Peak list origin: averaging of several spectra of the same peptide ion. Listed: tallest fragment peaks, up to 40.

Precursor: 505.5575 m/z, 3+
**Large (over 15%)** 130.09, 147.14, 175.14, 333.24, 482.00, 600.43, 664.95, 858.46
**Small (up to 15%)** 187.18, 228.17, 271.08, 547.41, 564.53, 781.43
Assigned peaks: 147.14 is y1, 333.24 is y2, 858.46 is y6, 482.00 is y11^3+, 130.09 is y1-NH3, 600.43 is y9-H2O^2+, 664.95 is y10-H2O^2+
Best match: APEEETHLDC[+57.0215]WK (90%)
Modifications: carbamidomethylation on C10
Explained intensity: 81%
Cleavages seen: 4 of 11
Order not fixed by the main ion series: P2-T6, H7-C10

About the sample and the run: The sample was prepared from Zea mays. The experiment used HCD for fragmentation. Fragment m/z values are accurate only to about 0.5.